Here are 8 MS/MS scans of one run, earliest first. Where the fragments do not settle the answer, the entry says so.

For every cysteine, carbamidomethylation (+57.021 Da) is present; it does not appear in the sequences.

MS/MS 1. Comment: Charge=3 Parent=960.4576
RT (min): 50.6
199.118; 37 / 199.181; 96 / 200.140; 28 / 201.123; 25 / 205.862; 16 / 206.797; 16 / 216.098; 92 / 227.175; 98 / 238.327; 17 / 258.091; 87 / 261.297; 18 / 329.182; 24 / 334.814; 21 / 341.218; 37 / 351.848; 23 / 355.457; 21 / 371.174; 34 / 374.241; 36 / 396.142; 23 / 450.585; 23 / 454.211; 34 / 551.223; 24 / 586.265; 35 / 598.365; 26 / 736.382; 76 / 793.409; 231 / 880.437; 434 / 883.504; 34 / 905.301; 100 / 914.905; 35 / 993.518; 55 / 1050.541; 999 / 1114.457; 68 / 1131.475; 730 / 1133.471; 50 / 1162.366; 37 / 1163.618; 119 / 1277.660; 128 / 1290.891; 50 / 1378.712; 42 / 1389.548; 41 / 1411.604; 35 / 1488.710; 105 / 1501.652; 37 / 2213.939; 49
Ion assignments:
374.241 y(3)
736.382 y(7)
793.409 y(8)
880.437 y(9)
993.518 y(10)
1050.541 y(11)
1163.618 y(12)
1277.660 y(13)
1378.712 y(14)
227.175 b(2)
586.265 b(5)
1131.475 b(9)
1501.652 b(12)
1114.457 b(9)-NH3
199.181 a(2)
201.123 internal IS
216.098 internal TN
258.091 internal PC
329.182 internal LTN
371.174 internal PCL
Candidate peptides:
#1 LLEDDRCNDPCLTNIGISGSSSTNLK [highly likely]

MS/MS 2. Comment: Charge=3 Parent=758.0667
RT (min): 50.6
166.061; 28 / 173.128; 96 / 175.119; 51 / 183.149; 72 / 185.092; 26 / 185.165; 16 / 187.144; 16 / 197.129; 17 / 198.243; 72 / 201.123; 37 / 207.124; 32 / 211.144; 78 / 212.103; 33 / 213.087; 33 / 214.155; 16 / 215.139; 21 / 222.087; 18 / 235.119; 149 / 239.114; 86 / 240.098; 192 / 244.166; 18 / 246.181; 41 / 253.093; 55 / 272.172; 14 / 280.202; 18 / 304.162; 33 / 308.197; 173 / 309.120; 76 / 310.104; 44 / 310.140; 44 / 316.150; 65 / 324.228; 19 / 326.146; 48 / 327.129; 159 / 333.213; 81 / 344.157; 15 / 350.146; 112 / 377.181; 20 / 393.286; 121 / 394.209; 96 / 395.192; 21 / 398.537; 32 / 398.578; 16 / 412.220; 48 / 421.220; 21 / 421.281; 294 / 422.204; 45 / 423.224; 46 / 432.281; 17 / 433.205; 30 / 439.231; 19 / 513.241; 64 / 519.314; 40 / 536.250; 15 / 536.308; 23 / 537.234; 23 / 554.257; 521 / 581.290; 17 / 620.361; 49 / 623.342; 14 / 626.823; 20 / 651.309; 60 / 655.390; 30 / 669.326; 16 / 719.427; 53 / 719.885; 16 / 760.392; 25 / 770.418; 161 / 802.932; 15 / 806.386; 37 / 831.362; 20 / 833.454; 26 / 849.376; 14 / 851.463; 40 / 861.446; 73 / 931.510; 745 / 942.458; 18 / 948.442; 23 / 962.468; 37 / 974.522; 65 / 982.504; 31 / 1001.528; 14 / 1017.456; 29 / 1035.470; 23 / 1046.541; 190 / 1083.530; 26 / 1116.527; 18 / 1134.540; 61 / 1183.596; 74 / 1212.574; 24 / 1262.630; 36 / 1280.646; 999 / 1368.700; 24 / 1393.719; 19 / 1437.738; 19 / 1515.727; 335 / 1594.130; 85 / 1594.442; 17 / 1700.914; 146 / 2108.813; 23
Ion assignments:
246.181 y(2)
333.213 y(3)
432.281 y(4)
519.314 y(5)
620.361 y(6)
719.427 y(7)
931.510 y(9)
1046.541 y(10)
1183.596 y(11)
1280.646 y(12)
1393.719 y(13)
1700.914 y(16)
344.157 b(3)
669.326 b(6)
1262.630 y(12)-H2O
239.114 b(2)-H2O
240.098 b(2)-NH3
326.146 b(3)-H2O
327.129 b(3)-NH3
439.231 b(4)-H2O
554.257 b(5)-H2O
651.309 b(6)-H2O
861.446 b(8)-H2O
974.522 b(9)-H2O
173.128 internal SI-CO
183.149 internal PI-CO
185.092 internal DP-CO
201.123 internal SI
207.124 internal PH-CO
211.144 internal PI
213.087 internal DP
235.119 internal PH
253.093 internal HD
308.197 internal PPI
310.140 internal DPP
316.150 internal SID
324.228 internal PII
350.146 internal PHD
421.281 internal PPII
423.224 internal IDPP
655.390 internal PPIIPH
Candidate peptides:
#1 QQSIDPPIIPHDPDVTSVSVK [almost certain]

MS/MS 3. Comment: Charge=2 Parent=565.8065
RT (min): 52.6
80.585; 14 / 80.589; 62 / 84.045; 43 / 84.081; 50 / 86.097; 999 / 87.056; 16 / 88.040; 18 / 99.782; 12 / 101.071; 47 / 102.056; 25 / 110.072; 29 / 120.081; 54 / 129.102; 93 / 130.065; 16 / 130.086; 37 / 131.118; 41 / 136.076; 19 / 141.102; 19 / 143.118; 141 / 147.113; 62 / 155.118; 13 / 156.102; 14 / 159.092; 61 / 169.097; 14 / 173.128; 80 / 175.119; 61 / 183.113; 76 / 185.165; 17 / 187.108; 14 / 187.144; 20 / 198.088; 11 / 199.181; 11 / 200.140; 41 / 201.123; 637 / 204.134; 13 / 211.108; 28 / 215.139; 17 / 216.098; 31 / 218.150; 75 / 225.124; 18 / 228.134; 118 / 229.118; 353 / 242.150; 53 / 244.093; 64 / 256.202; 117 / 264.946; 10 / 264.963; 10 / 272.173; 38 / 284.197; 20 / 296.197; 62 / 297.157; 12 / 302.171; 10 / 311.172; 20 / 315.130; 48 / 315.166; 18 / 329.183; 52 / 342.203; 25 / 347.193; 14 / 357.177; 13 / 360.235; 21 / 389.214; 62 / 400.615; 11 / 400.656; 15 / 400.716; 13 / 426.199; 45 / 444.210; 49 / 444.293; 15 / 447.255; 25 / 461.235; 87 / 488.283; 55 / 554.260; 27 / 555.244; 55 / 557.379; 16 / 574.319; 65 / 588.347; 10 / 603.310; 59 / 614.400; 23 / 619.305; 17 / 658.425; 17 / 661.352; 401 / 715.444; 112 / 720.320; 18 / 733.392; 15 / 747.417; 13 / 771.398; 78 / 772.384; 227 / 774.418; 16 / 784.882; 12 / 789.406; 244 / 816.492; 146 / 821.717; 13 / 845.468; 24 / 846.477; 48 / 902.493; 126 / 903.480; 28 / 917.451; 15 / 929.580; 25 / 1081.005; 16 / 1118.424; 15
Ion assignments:
147.113 y(1)
218.150 y(2)
347.193 y(3)
461.235 y(4)
574.319 y(5)
661.352 y(6)
789.406 y(7)
902.493 y(8)
229.118 b(2)
342.203 b(3)
129.102 y(1)-H2O
130.086 y(1)-NH3
200.140 y(2)-H2O
329.183 y(3)-H2O
444.210 y(4)-NH3
771.398 y(7)-H2O
772.384 y(7)-NH3
211.108 b(2)-H2O
88.040 a(1)
201.123 a(2)
198.088 internal QS-H2O
216.098 internal QS
228.134 internal LN
242.150 internal LQ
244.093 internal NE
297.157 internal SLN-H2O
315.130 internal NEA
315.166 internal SLN
357.177 internal LNE
84.045 immonium E-H2O
84.081 immonium K-NH3
86.097 immonium L/I
87.056 immonium N
101.071 immonium Q
102.056 immonium E
Candidate peptides:
#1 DLLQSLNEAK [almost certain]

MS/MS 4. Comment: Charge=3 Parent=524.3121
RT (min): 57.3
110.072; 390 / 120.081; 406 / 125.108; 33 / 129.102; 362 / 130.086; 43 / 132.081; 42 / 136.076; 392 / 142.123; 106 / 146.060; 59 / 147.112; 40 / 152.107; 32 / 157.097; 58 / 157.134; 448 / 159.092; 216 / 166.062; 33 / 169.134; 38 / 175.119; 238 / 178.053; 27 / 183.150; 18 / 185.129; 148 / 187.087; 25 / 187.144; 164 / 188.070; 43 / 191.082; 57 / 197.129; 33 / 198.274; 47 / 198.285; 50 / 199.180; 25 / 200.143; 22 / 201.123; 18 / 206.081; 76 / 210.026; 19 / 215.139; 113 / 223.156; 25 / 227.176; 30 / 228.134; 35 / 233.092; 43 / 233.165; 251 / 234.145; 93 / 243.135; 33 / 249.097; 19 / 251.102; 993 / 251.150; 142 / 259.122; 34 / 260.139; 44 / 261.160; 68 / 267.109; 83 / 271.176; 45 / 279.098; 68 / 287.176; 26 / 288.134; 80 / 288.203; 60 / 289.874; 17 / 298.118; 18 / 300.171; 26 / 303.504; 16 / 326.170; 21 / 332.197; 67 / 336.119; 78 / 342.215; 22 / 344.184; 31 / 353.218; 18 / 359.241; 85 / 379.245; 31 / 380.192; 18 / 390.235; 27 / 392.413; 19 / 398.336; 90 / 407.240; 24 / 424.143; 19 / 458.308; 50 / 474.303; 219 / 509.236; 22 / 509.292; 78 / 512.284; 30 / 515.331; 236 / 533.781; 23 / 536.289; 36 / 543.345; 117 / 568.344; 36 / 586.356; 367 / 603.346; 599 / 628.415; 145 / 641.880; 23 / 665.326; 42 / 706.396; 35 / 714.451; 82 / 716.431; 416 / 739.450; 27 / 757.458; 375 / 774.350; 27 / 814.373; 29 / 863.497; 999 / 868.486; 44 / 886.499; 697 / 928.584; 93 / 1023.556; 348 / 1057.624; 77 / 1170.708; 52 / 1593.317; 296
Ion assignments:
147.112 y(1)
234.145 y(2)
390.235 y(4)
586.356 y(6)
714.451 y(7)
928.584 y(9)
1057.624 y(10)
1170.708 y(11)
215.139 b(2)
129.102 y(1)-H2O
130.086 y(1)-NH3
568.344 y(6)-H2O
197.129 b(2)-H2O
187.144 a(2)
159.092 immonium W
Candidate peptides:
#1 LTWLETLKPVGVSK [highly likely]
Apparently also in the isolation window: DYGVLHEELGVALR, 3+, precursor 524.28. Ions: y(1) 175.119, b(2) 279.098, y(2) 288.203, b(3) 336.119, y(3) 359.241, y(4) 458.308, y(5) 515.331, y(6) 628.415, y(7) 757.458, b(7) 814.373, y(8) 886.499, y(9) 1023.556

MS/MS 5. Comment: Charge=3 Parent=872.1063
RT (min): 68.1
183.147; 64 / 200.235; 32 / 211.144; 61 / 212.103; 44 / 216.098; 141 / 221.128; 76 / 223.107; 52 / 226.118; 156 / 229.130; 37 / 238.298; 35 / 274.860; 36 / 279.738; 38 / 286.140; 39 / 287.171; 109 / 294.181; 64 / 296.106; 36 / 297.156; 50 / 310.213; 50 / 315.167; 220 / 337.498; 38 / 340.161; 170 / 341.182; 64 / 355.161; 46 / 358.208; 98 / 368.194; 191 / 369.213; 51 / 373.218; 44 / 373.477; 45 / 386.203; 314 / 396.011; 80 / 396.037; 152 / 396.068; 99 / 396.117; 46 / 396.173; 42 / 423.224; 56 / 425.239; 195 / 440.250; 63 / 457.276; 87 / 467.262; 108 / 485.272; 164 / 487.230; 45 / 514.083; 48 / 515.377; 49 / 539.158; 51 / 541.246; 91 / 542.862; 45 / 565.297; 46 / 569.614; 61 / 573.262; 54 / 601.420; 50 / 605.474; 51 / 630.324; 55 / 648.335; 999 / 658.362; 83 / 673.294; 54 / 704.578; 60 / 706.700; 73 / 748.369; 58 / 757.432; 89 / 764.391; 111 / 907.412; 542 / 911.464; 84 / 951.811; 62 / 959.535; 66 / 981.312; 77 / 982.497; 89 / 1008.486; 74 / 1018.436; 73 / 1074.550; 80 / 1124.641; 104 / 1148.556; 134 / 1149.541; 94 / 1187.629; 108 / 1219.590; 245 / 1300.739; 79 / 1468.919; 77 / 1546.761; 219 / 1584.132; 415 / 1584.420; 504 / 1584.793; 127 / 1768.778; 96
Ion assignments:
294.181 y(2)
423.224 y(3)
648.335 y(5)
907.412 y(8)
1148.556 y(10)
1219.590 y(11)
216.098 b(3)
315.167 b(4)
386.203 b(5)
485.272 b(6)
630.324 y(5)-H2O
1018.436 y(9)-NH3
1008.486 y(18)-NH3++
297.156 b(4)-H2O
368.194 b(5)-H2O
467.262 b(6)-H2O
287.171 a(4)
358.208 a(5)
457.276 a(6)
310.213 internal VPL
340.161 internal PNQ
355.161 internal PQE
425.239 internal PLVD
487.230 internal PNQF
Candidate peptides:
#1 TGGVAVPLVDPNQFALQGSDPQEFK [highly likely]

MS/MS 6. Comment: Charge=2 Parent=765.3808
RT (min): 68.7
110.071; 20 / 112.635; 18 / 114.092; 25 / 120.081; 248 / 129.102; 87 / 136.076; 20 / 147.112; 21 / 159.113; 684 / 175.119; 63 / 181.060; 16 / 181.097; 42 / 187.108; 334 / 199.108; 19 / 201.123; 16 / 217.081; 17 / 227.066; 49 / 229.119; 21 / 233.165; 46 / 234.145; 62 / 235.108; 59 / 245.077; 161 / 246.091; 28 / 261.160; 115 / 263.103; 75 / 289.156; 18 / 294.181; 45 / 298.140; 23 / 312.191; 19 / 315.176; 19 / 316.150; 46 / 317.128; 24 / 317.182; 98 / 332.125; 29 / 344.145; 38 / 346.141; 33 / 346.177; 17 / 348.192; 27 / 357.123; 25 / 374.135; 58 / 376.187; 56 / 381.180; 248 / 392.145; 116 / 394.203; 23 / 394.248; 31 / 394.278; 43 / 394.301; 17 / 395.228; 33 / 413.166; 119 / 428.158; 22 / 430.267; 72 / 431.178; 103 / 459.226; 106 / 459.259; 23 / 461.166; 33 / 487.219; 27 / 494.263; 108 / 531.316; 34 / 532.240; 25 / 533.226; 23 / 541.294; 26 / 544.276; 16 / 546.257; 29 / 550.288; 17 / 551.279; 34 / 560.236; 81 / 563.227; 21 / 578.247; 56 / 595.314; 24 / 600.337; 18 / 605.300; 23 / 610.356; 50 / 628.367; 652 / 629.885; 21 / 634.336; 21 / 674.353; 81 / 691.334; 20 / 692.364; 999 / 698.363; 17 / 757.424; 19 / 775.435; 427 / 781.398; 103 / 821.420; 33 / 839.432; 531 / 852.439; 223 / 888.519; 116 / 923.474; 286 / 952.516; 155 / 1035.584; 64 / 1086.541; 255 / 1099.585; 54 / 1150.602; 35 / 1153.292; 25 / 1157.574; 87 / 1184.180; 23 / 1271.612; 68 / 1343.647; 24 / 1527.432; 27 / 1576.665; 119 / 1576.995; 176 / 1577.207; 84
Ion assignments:
147.112 y(1)
234.145 y(2)
381.180 y(3)
494.263 y(4)
595.314 y(5)
692.364 y(6)
839.432 y(7)
952.516 y(8)
1099.585 y(9)
1343.647 y(11)
187.108 b(2)
316.150 b(3)
431.178 b(4)
578.247 b(5)
691.334 b(6)
129.102 y(1)-H2O
317.182 y(3)-CH4SO
430.267 y(4)-CH4SO
531.316 y(5)-CH4SO
628.367 y(6)-CH4SO
674.353 y(6)-H2O
775.435 y(7)-CH4SO
821.420 y(7)-H2O
888.519 y(8)-CH4SO
1035.584 y(9)-CH4SO
541.294 y(9)-H2O++
298.140 b(3)-H2O
413.166 b(4)-H2O
560.236 b(5)-H2O
159.113 a(2)
181.097 internal PT-H2O
199.108 internal PT
201.123 internal VE-CO
217.081 internal ED-CO
227.066 internal ED-H2O
229.119 internal VE
233.165 internal FL-CO
235.108 internal DF-CO
245.077 internal ED
261.160 internal FL
263.103 internal DF
294.181 internal PTI-H2O
312.191 internal PTI
344.145 internal VED
346.177 internal FPT
374.135 internal EDF-H2O
376.187 internal DFL
392.145 internal EDF
459.226 internal PTIM(+15.99)
459.259 internal LFPT
546.257 internal PTIM(+15.99)S
120.081 immonium F
Candidate peptides:
#1 SVEDFLFPTIM(+15.99)SK [almost certain]
Apparently also in the isolation window: GAMNAYAAFLQSMR, 2+, precursor 765.86. Ions: y(1) 175.119, y(5) 634.336, y(6) 781.398, y(7) 852.439, y(8) 923.474, y(9) 1086.541, y(10) 1157.574, y(11) 1271.612

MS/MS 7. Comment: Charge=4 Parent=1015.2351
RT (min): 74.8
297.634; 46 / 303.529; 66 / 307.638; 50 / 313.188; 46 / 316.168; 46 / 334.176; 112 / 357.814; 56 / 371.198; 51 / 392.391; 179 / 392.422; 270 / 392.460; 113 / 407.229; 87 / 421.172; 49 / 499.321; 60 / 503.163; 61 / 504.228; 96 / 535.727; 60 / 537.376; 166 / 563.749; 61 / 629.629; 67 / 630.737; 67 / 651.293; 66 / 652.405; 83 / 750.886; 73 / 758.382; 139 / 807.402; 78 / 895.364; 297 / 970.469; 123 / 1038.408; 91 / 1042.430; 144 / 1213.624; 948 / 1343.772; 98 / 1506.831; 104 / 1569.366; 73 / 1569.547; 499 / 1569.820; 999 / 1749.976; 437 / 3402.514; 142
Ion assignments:
407.229 y(3)
758.382 y(6)
1213.624 y(11)
1749.976 y(16)
334.176 b(3)
1038.408 b(9)
1506.831 y(14)-H2O
316.168 b(3)-H2O
421.172 internal YGAE
503.163 internal EEED
504.228 internal QFPM
537.376 internal PKVVI
651.293 internal PMFQF
Candidate peptides:
#1 IYGAEEEDMTQFPMFQFEDPKVVIPASSLHVDYPK [about even]

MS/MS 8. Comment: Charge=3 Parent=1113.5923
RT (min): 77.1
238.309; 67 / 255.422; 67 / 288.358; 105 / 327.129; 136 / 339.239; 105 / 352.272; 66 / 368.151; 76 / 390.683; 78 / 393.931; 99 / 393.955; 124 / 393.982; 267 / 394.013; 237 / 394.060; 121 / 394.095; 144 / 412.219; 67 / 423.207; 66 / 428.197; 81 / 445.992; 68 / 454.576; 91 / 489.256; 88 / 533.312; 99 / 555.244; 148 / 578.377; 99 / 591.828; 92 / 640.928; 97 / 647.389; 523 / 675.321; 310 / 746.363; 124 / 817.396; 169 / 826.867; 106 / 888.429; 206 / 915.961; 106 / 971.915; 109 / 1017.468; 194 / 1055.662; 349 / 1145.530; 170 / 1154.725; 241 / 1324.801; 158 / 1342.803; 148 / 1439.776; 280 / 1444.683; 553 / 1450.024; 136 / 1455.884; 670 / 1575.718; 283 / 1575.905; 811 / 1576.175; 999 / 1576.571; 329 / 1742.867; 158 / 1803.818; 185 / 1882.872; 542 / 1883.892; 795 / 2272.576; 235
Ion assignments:
489.256 y(4)
675.321 y(6)
746.363 y(7)
817.396 y(8)
888.429 y(9)
1017.468 y(10)
1145.530 y(11)
1444.683 y(14)
1883.892 y(18)
339.239 b(3)
1055.662 b(10)
1154.725 b(11)
1342.803 b(13)
1455.884 b(14)
1324.801 b(13)-H2O
327.129 internal PDN
533.312 internal PLPPQ
555.244 internal PDNID
Candidate peptides:
#1 KPLPPQPLLAVSTIPDNIDALQEAAAGEGWAR [highly likely]

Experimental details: The sample comes from Schistosoma mansoni. The enzyme used for digestion was trypsin.